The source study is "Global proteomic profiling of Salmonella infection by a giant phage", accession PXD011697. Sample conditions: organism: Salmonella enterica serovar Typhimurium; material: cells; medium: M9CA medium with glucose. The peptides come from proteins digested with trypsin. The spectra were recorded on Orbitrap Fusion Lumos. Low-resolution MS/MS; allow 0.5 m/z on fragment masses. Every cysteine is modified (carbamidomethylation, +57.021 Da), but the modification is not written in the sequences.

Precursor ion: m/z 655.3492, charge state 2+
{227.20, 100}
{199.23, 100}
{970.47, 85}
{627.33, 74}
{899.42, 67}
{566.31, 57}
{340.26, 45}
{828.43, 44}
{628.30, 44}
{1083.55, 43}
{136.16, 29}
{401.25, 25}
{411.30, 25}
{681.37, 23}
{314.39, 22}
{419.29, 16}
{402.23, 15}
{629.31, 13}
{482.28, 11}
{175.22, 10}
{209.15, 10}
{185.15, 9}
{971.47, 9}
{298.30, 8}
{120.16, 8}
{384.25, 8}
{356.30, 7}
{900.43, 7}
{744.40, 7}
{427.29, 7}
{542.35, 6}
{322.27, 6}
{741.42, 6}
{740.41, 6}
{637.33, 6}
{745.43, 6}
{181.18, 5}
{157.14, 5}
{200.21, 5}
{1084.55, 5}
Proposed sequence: (ac)-ALLAAFDFPFR [fairly confident]
Formula: C65H92N14O15
Calculated mass: 1308.6867 Da
Precursor error: -2.1 ppm
Intensity explained: 72%
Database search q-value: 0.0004
Order taken from the database: A1-L2, P9-F10
Annotated peaks: 120.16 immonium F; 157.14 y1-H2O; 175.22 y1; 199.23 a2; 209.15 b2-H2O; 227.20 b2; 340.26 b3; 401.25 y3-H2O; 411.30 b4; 419.29 y3; 482.28 b5; 542.35 y9^2; 566.31 y4; 681.37 y5; 744.40 b7; 828.43 y6; 899.42 y7; 900.43 y7 iso1; 970.47 y8; 971.47 y8 iso1; 1083.55 y9; 1084.55 y9 iso1